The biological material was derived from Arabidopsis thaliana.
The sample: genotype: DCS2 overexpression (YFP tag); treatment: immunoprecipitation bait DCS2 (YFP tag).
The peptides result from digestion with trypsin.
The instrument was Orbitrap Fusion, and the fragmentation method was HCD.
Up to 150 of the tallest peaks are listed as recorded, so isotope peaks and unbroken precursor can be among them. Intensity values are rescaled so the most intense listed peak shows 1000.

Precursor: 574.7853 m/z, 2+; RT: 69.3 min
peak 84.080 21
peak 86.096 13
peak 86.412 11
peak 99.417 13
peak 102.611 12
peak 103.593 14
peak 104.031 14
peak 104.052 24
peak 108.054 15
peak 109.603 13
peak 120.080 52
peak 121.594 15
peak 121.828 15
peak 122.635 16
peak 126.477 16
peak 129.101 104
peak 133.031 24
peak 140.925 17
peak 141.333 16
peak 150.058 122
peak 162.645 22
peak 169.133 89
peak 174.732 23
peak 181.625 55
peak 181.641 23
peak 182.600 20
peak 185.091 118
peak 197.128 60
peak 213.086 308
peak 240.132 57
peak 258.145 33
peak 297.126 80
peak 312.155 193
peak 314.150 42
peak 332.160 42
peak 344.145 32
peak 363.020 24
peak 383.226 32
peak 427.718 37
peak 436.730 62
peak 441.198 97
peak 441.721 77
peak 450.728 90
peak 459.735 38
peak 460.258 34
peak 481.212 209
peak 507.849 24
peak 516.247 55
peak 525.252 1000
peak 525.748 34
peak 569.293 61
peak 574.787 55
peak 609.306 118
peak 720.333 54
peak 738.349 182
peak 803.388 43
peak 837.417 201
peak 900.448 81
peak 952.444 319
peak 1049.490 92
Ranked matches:
  VPDVEKPSFM 0.99
Chemical formula: C52H81N11O16S; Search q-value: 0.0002; Protein match: F9L1.8 protein (FNRL, Q9XI55); Location: 101-110; Protein's organism: Arabidopsis thaliana; Neutral mass: 1147.556 Da; Peptide ends: one end was not made by the enzyme; Residues whose order the peaks leave open: P7-S8
Labelled peaks: y1 150.058 | y2 297.126 | y4 481.212 | y5 609.306 | y6 738.349 | y7 837.417 | y8 952.444 | y9 1049.490 | y9 2+ 525.252 | b2 197.128 | b3 312.155 | y6-H2O 720.333 | y9-H2O 2+ 516.247 | a2 169.133 | prec 2+ 574.787 | int. PS 185.091 | int. PD 213.086 | int. EK-H2O 240.132 | int. EK 258.145 | int. PSF-H2O 314.150 | int. PSF 332.160 | int. DVE 344.145 | int. PDVE 441.198 | int. KPSF 460.258 | int. PDVEK 569.293 | imm(K-NH3) 84.080 | imm(M) 104.052 | imm(F) 120.080 | y9 2+ 13C 525.748